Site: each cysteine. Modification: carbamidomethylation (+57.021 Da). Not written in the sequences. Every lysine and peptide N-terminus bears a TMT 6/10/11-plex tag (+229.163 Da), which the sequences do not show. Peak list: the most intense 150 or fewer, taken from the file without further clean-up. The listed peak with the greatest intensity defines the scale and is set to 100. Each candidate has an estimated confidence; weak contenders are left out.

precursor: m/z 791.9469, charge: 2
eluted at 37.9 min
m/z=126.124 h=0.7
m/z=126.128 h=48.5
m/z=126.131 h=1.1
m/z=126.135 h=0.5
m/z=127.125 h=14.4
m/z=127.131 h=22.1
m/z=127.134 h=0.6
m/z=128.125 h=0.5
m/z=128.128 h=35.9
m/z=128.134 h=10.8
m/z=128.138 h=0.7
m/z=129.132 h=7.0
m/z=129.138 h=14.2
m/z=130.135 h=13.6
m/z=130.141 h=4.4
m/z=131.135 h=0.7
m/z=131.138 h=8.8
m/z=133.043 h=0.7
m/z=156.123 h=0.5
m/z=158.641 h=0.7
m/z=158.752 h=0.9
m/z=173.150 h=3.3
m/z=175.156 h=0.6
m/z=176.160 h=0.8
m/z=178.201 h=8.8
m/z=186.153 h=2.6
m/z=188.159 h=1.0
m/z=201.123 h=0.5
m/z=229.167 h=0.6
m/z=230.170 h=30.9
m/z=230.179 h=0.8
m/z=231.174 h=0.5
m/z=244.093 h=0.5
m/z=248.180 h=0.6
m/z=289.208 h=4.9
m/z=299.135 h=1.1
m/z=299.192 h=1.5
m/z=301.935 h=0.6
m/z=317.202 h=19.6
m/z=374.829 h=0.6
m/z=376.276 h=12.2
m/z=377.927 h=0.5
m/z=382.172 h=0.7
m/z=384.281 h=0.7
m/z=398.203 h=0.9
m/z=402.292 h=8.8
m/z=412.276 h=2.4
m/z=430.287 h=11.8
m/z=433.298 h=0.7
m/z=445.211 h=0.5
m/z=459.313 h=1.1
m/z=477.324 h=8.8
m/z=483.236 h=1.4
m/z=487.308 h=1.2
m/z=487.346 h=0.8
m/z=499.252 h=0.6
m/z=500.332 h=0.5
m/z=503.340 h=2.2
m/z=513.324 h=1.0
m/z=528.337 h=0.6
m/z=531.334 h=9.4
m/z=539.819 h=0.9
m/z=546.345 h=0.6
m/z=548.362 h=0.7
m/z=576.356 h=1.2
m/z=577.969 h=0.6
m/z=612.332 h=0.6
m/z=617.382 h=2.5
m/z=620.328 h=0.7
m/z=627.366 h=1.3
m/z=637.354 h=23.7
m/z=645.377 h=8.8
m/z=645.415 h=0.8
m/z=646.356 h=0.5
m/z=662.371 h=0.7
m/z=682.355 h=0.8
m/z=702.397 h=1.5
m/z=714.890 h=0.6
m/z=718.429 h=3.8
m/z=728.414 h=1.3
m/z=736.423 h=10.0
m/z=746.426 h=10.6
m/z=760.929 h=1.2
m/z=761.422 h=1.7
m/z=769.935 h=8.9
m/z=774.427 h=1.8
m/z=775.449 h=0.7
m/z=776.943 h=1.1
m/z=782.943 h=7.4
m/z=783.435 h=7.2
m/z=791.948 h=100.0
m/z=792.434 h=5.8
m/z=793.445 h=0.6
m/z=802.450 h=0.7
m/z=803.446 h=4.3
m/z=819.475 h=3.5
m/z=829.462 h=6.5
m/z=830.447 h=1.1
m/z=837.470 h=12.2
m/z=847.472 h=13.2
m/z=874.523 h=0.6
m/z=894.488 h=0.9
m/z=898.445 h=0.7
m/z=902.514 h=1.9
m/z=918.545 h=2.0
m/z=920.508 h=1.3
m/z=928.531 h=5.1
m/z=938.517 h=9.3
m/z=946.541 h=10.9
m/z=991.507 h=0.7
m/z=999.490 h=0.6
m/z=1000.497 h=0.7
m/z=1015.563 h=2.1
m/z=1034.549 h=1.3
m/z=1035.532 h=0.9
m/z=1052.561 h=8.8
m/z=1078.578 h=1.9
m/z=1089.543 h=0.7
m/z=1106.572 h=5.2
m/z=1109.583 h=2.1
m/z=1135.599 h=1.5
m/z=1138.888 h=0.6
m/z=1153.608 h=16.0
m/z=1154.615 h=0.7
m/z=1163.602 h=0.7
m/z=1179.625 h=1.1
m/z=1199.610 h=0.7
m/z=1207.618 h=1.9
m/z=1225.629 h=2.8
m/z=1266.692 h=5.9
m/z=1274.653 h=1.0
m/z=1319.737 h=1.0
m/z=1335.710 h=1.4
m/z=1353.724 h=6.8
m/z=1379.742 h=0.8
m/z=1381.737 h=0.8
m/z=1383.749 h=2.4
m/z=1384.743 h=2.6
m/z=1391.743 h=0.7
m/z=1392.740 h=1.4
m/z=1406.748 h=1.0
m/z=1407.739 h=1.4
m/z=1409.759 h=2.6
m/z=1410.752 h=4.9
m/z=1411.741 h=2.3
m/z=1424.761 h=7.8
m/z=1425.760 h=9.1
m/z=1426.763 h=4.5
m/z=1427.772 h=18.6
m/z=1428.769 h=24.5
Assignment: SITNTTVCTK
Certainty: almost certain, 99%
Calculated monoisotopic mass: 1581.8802 Da | Precursor error: -0.6 ppm | Explained intensity: 76% | Backbone bonds with an ion: 9 of 9 | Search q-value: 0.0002 | Species: Mus musculus | Measured neutral mass: 1581.879 Da
Peaks accounted for:
reporter ion 126.12
reporter ion 126.13
reporter ion 126.13
reporter ion 126.14
reporter ion 127.13
reporter ion 127.13
reporter ion 127.13
reporter ion 128.13
reporter ion 128.13
reporter ion 128.13
reporter ion 128.14
reporter ion 129.13
reporter ion 129.14
reporter ion 130.14
reporter ion 130.14
reporter ion 131.14
reporter ion 131.14
immonium C(cam) 133.04
int TV 201.12
whole tag 230.17
whole tag 13C 231.17
a1 289.21
b1 317.20
y1 376.28
a2 402.29
b2-H2O 412.28
b2 430.29
y2-H2O 459.31
y2 477.32
a3 503.34
b3-H2O 513.32
b3 531.33
a4 617.38
y3-NH3 620.33
b4-H2O 627.37
y3 637.35
b4 645.38
a5 718.43
b5-H2O 728.41
y4 736.42
b5 746.43
p-H2O++ 782.94
p-NH3++ 783.44
p++ 791.95
a6 819.48
b6-H2O 829.46
b6-NH3 830.45
y5 837.47
b6 847.47
a7 918.55
y6-H2O 920.51
b7-H2O 928.53
y6 938.52
b7 946.54
y7-H2O 1034.55
y7-NH3 1035.53
y7 1052.56
a8 1078.58
b8-NH3 1089.54
b8 1106.57
y8-H2O 1135.60
y8 1153.61
y8 13C 1154.62
a9 1179.63
b9 1207.62
y9 1266.69

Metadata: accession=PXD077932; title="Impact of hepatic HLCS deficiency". The specimen is from Mus musculus. The sample: run type: fraction series; material: liver; genotype: Hlcs floxed; time: 24 h fasted; tmt mix: eGFP-injected control and iCre-injected Hlcs liver knockout; fraction: 6. Protein digestion was performed with trypsin. Instrument and fragmentation method: Orbitrap Fusion Lumos, HCD.